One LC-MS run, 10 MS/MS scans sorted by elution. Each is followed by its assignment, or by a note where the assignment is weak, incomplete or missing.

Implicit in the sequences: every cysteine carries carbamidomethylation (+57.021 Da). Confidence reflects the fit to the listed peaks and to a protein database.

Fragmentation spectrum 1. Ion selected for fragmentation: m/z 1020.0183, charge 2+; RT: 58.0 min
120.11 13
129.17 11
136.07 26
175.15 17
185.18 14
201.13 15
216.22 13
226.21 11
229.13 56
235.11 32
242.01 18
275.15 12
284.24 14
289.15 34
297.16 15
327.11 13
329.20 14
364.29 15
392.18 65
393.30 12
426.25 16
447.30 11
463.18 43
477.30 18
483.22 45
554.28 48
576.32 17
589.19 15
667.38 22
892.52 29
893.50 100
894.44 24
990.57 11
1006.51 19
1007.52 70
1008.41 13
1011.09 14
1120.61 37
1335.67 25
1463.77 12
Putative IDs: {"VEYALQSQINPQ[+0.9840]LAGHGGR": 0.95}
Modified residues: deamidation on Q12 | Calculated monoisotopic mass: 2038.0232 Da | Precursor neutral mass: 2038.022 Da | Residues whose order the peaks leave open: V1-E2, S7-Q8, P11-Q12
Peak assignments: [(175.15, "y1+"), (289.15, "y3+"), (426.25, "y4+"), (483.22, "y5+"), (554.28, "y6+"), (667.38, "y7+"), (893.50, "y9+"), (447.30, "y9++"), (1007.52, "y10+"), (1120.61, "y11+"), (1335.67, "y13+"), (1463.77, "y14+"), (229.13, "b2+"), (392.18, "b3+"), (463.18, "b4+"), (576.32, "b5+"), (990.57, "y10-NH3+"), (201.13, "a2+"), (364.29, "a3+"), (1011.09, "p-H2O++"), (136.07, "immonium Y"), (393.30, "b3+ isotope"), (894.44, "y9+ isotope"), (1008.41, "y10+ isotope")]

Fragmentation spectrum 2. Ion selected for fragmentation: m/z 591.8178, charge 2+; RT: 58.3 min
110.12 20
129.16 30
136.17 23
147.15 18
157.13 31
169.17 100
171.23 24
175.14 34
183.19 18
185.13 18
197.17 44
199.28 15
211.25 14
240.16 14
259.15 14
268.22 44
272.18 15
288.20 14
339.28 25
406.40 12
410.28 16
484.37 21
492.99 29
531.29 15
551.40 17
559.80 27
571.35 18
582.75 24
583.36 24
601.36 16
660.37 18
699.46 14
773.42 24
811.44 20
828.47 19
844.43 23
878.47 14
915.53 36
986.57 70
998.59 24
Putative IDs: {"[+26.0157]-AVAAALEQMPR": 0.85, "anything else": 0.15}
Modified residues: an acetaldehyde adduct on the N-terminus | Calculated monoisotopic mass: 1181.6227 Da | Precursor neutral mass: 1181.621 Da | Residues whose order the peaks leave open: A1-V2, Q8-M9
Peak assignments: [(175.14, "y1+"), (272.18, "y2+"), (531.29, "y4+"), (660.37, "y5+"), (773.42, "y6+"), (844.43, "y7+"), (915.53, "y8+"), (986.57, "y9+"), (197.17, "b2+"), (268.22, "b3+"), (339.28, "b4+"), (410.28, "b5+"), (157.13, "y1-H2O+"), (169.17, "a2+"), (240.16, "a3+"), (582.75, "p-H2O++")]

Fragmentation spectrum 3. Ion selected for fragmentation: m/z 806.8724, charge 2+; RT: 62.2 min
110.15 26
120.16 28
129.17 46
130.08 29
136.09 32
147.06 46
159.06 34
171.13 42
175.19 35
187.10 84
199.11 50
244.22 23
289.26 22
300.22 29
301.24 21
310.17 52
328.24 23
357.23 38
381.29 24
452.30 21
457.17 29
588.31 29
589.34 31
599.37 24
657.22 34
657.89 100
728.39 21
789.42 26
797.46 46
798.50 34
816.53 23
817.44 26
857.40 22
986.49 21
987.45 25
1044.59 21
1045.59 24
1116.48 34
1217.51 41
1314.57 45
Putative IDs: {"DALPTEEEQ[+0.9840]FAAYK": 0.99}
Modified residues: deamidation on Q9 | Calculated monoisotopic mass: 1611.7304 Da | Precursor neutral mass: 1611.730 Da | Residues whose order the peaks leave open: D1-A2, P4-E6
Peak assignments: [(147.06, "y1+"), (310.17, "y2+"), (381.29, "y3+"), (452.30, "y4+"), (599.37, "y5+"), (728.39, "y6+"), (857.40, "y7+"), (986.49, "y8+"), (657.22, "y11++"), (187.10, "b2+"), (300.22, "b3+"), (129.17, "y1-H2O+"), (159.06, "a2+"), (797.46, "p-H2O++"), (120.16, "immonium F"), (136.09, "immonium Y")]

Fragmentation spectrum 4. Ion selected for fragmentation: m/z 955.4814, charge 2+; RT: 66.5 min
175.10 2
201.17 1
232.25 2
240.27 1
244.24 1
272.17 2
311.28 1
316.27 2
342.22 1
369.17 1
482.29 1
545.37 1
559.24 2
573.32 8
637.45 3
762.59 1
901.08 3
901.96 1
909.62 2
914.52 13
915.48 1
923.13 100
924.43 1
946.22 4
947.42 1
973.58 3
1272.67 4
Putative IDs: {"RGNFSLSGPLAGDTLTM[+15.9949]R at M+1": 0.60, "anything else": 0.40}
Precursor neutral mass: 1908.948 Da (M+1 peak)
Peak assignments: [(175.10, "y1+"), (637.45, "y5+"), (1272.67, "b13+"), (946.22, "p-H2O++")]

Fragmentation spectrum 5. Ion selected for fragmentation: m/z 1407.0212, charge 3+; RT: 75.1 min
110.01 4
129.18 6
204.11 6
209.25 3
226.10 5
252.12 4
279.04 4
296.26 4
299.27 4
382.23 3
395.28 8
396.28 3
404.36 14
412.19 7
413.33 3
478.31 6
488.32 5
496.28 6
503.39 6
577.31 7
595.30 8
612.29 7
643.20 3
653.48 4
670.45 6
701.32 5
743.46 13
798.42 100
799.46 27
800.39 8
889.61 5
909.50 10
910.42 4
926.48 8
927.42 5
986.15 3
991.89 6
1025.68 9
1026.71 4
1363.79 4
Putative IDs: {"KPADAENYGNAIYIANHQNNYDM[+15.9949]VTAANIVQPPTVTVGK at M+1": 0.50, "KPADAENYGNAIYIANHQNNYDMVTASNIVQPPTVTVGK at M+1": 0.20, "anything else": 0.30}
Precursor neutral mass: 4218.042 Da (M+1 peak)
Peak assignments (top candidate): [(204.11, "y2+"), (404.36, "y4+"), (503.39, "y5+"), (252.12, "y5++"), (701.32, "y7+"), (798.42, "y8+"), (926.48, "y9+"), (1025.68, "y10+"), (226.10, "b2+"), (412.19, "b4+"), (612.29, "b6+"), (129.18, "y1-H2O+"), (909.50, "y9-NH3+"), (395.28, "b4-NH3+"), (595.30, "b6-NH3+"), (110.01, "immonium H"), (396.28, "b4-NH3+ isotope"), (799.46, "y8+ isotope"), (910.42, "y9-NH3+ isotope"), (927.42, "y9+ isotope"), (1026.71, "y10+ isotope")]

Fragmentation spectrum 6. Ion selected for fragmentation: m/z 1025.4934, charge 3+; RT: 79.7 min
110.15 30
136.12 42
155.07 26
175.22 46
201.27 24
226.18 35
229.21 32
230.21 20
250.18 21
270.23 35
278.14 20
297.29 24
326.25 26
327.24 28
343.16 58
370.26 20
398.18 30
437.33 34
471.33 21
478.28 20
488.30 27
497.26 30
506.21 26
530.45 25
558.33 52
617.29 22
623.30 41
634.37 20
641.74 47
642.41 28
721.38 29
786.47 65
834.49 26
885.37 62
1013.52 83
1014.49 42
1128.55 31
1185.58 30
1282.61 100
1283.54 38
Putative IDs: {"IDDYQLYSLGHYPGAVPGN[+0.9840]GAVYGEVYR": 0.90}
Modified residues: deamidation on N19 | Calculated monoisotopic mass: 3073.4458 Da | Precursor neutral mass: 3073.458 Da | Residues whose order the peaks leave open: I1-D2, D3-V16, G20-V22, G24-E25, V26-Y27
Peak assignments: [(175.22, "y1+"), (437.33, "y3+"), (623.30, "y5+"), (786.47, "y6+"), (1013.52, "y9+"), (1128.55, "y10+"), (1185.58, "y11+"), (1282.61, "y12+"), (641.74, "y12++"), (229.21, "b2+"), (326.25, "b3-H2O+"), (617.29, "b5-H2O+"), (201.27, "a2+"), (885.37, "y7+ or y17++"), (110.15, "immonium H"), (136.12, "immonium Y"), (1014.49, "y9+ isotope"), (1283.54, "y12+ isotope")]

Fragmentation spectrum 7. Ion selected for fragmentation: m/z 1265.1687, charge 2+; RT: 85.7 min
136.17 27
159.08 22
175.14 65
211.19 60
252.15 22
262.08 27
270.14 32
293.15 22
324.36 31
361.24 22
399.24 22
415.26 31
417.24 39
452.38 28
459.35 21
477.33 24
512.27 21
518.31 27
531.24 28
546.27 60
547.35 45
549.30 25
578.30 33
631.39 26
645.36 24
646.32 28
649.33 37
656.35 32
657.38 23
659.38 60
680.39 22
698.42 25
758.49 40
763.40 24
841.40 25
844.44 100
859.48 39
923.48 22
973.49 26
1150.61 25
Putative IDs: {"[+26.0157]-DKFEIVTPSESILAEPTVSVVDK": 0.85, "anything else": 0.15}
Modified residues: an acetaldehyde adduct on the N-terminus | Calculated monoisotopic mass: 2528.3262 Da | Precursor neutral mass: 2528.323 Da | Residues whose order the peaks leave open: D1-K2, P8-A14, P16-T17, S19-V20, D22-K23
Peak assignments: [(262.08, "y2+"), (361.24, "y3+"), (547.35, "y5+"), (646.32, "y6+"), (844.44, "y8+"), (973.49, "y9+"), (270.14, "b2+"), (417.24, "b3+"), (546.27, "b4+"), (659.38, "b5+"), (758.49, "b6+"), (859.48, "b7+"), (252.15, "b2-H2O+"), (399.24, "b3-H2O+"), (841.40, "b7-H2O+"), (518.31, "a4+"), (631.39, "a5+")]

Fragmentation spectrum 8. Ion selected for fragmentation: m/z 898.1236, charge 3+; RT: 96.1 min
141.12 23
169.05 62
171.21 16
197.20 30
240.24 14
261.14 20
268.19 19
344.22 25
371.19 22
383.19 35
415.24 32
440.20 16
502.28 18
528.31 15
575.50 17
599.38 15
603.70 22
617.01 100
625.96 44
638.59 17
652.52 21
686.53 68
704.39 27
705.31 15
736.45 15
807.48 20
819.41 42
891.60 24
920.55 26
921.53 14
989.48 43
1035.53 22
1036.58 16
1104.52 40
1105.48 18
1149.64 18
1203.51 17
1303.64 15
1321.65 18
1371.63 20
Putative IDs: {"[+26.0157]-LGFAIAHALDNTAPAVDGIDSDLQNK": 0.80, "anything else": 0.20}
Precursor neutral mass: 2691.349 Da
Peak assignments: [(261.14, "y2+"), (502.28, "y4+"), (704.39, "y6+"), (819.41, "y7+"), (989.48, "y9+"), (1104.52, "y10+"), (1203.51, "y11+"), (1371.63, "y13+"), (686.53, "y13++"), (197.20, "b2+"), (344.22, "b3+"), (415.24, "b4+"), (528.31, "b5+"), (599.38, "b6+"), (736.45, "b7+"), (807.48, "b8+"), (920.55, "b9+"), (1035.53, "b10+"), (1149.64, "b11+"), (575.50, "b11++"), (625.96, "b12++"), (1321.65, "b13+"), (371.19, "y3-H2O+"), (1303.64, "b13-H2O+"), (652.52, "b13-H2O++"), (169.05, "a2+"), (705.31, "y6+ isotope"), (921.53, "b9+ isotope"), (1036.58, "b10+ isotope"), (1105.48, "y10+ isotope")]

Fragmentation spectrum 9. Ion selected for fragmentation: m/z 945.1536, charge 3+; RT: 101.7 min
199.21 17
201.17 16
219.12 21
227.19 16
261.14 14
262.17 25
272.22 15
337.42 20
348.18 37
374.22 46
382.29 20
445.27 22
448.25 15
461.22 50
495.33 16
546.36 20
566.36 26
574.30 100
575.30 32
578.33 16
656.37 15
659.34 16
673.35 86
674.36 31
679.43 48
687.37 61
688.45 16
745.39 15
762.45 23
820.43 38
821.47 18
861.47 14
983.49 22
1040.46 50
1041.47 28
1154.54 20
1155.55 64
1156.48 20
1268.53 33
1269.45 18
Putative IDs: {"IIM[+15.9949]AEIPSPLGNITVIN[+0.9840]GYFPQGESR": 0.95}
Modified residues: oxidation on M3 and deamidation on N17 | Calculated monoisotopic mass: 2832.4368 Da | Precursor neutral mass: 2832.439 Da | Residues whose order the peaks leave open: P7-V15, P21-Q22, G23-E24, S25-R26
Peak assignments: [(262.17, "y2+"), (448.25, "y4+"), (673.35, "y6+"), (337.42, "y6++"), (820.43, "y7+"), (983.49, "y8+"), (1040.46, "y9+"), (1155.55, "y10+"), (578.33, "y10++"), (1268.53, "y11+"), (227.19, "b2+"), (374.22, "b3+"), (445.27, "b4+"), (574.30, "b5+"), (687.37, "b6+"), (656.37, "y6-NH3+"), (199.21, "a2+"), (546.36, "a5+"), (575.30, "b5+ isotope"), (674.36, "y6+ isotope"), (688.45, "b6+ isotope"), (821.47, "y7+ isotope"), (1041.47, "y9+ isotope"), (1156.48, "y10+ isotope"), (1269.45, "y11+ isotope")]

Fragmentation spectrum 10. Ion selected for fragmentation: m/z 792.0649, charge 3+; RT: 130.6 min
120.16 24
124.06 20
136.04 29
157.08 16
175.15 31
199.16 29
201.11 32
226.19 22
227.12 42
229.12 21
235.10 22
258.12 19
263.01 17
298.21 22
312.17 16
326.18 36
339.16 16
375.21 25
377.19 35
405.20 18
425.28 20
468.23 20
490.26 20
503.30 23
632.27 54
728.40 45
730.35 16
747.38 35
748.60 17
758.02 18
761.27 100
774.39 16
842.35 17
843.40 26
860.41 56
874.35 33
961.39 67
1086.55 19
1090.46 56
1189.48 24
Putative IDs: {"N[+0.9840]FNLSGLLPEVVESIEEQAER": 0.90, "NFN[+0.9840]LSGLLPEVVESIEEQAER": 0.05}
Too few site-determining ions to place the modification firmly.
Modified residues: deamidation on N1 | Calculated monoisotopic mass: 2373.1700 Da | Precursor neutral mass: 2373.173 Da | Residues whose order the peaks leave open: N1-F2, S5-L7, P9-E10, A19-E20
Peak assignments (top candidate): [(175.15, "y1+"), (375.21, "y3+"), (503.30, "y4+"), (632.27, "y5+"), (761.27, "y6+"), (874.35, "y7+"), (961.39, "y8+"), (1090.46, "y9+"), (1189.48, "y10+"), (758.02, "y13++"), (263.01, "b2+"), (377.19, "b3+"), (490.26, "b4+"), (747.38, "b7+"), (860.41, "b8+"), (1086.55, "b10+"), (157.08, "y1-H2O+"), (730.35, "b7-NH3+"), (842.35, "b8-H2O+"), (843.40, "b8-NH3+"), (235.10, "a2+"), (120.16, "immonium F")]

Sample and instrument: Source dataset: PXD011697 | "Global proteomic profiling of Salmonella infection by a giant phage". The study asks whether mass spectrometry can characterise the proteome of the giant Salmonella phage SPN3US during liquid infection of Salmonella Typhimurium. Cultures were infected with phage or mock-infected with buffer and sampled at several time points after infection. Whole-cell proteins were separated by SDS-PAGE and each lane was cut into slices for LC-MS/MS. Sample conditions: organism: Salmonella enterica serovar Typhimurium; material: cells; medium: M9CA medium with glucose. Cleaved with trypsin. Instrument: Orbitrap Fusion Lumos. Low-resolution MS/MS; allow 0.5 m/z on fragment masses.